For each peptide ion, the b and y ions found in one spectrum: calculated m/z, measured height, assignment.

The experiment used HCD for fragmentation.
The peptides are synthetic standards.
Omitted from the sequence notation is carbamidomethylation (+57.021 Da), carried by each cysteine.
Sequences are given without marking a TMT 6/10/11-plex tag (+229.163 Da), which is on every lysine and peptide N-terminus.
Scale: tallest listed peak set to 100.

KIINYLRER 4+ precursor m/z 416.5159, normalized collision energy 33
175.119	36	y1+
287.177	2	y4++
294.218	17	b1++
304.162	12	y2+
350.760	53	b2++
368.709	5	y5++
407.302	45	b3++
425.730	5	y6++
453.967	12	b7+++
464.323	100	b4++
482.272	10	y7++
496.982	20	b8+++
538.814	14	y8++
545.855	27	b5++
573.347	2	y4+
602.397	4	b6++
850.453	2	y6+

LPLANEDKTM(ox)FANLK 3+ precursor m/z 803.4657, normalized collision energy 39
343.254	100	b1+
376.276	43	y1+
440.307	7	b2+
489.360	18	y2+
553.391	12	b3+
603.403	18	y3+
624.428	6	b4+
670.403	3	b8++
674.440	14	y4+
713.928	3	y8++
720.927	5	b9++
738.471	3	b5+
771.442	3	y9++
794.444	2	b10++
821.508	10	y5+
835.963	3	y10++
867.514	3	b6+
928.503	5	y12++
982.541	14	b7+
985.045	3	y13++
1033.571	3	y14++

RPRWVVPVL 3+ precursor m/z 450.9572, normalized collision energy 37
132.102	21	y1+
231.170	2	y2+
320.216	11	b3++
328.223	2	y3+
386.271	2	b1+
413.256	15	b4++
462.790	55	b5++
512.324	100	b6++
560.851	25	b7++
610.385	10	b8++
924.573	3	b5+
1023.641	1	b6+

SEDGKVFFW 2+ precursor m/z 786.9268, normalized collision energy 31
205.097	4	y1+
317.202	7	b1+
352.166	5	y2+
446.245	10	b2+
488.279	19	b5++
537.813	43	b6++
561.272	68	b3+
611.348	95	b7++
618.293	2	b4+
684.882	100	b8++
955.560	2	y5+
975.551	5	b5+
1012.582	50	y6+
1074.620	4	b6+
1127.609	8	y7+
1221.688	4	b7+
1256.651	7	y8+

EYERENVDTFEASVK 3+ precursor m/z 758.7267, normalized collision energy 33
359.213	7	b1+
376.276	36	y1+
404.214	6	b4++
468.735	2	b5++
475.344	16	y2+
522.276	2	b2+
525.756	2	b6++
562.376	28	y3+
575.291	4	b7++
632.804	100	b8++
633.413	31	y4+
651.319	7	b3+
683.328	7	b9++
756.862	11	b10++
762.456	18	y5+
812.431	5	y12++
821.383	30	b11++
856.902	18	b12++
900.418	11	b13++
909.524	11	y6+
936.462	3	b5+
949.952	5	b14++
958.484	6	y14++
1010.572	31	y7+
1050.505	9	b6+
1125.599	6	y8+
1264.601	6	b8+

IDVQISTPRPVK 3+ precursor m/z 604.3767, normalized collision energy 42
286.702	12	y3++
343.254	29	b1+
364.753	1	y4++
376.276	59	y1+
413.279	21	y5++
458.281	100	b2+
463.803	4	y6++
475.344	12	y2+
507.319	5	y7++
557.350	45	b3+
563.861	5	y8++
572.397	94	y3+
620.367	10	b9++
627.890	8	y9++
677.424	28	y10++
685.408	61	b4+
718.427	2	b11++
734.938	20	y11++
798.492	15	b5+
825.551	5	y5+
885.524	9	b6+
926.598	2	y6+
986.572	3	b7+
1013.630	10	y7+
1083.625	1	b8+
1126.715	7	y8+
1254.773	5	y9+
1468.869	1	y11+

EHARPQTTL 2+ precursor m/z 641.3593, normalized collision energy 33
233.150	13	y2+
359.213	100	b1+
362.209	42	b4++
462.256	9	y4+
474.764	21	b6++
496.272	27	b2+
525.288	35	b7++
559.309	56	y5+
567.309	31	b3+
575.812	79	b8++
715.410	10	y6+
723.410	43	b4+
786.447	26	y7+
923.506	79	y8+

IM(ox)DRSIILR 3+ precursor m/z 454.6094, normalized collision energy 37
175.119	100	y1+
288.203	27	y2+
343.254	30	b1+
379.256	82	y6++
381.212	5	b4++
401.287	71	y3+
424.729	9	b5++
436.769	16	y7++
481.271	18	b6++
490.290	12	b2+
510.287	3	y8++
514.371	52	y4+
537.813	11	b7++
594.355	4	b8++
601.403	79	y5+
605.317	7	b3+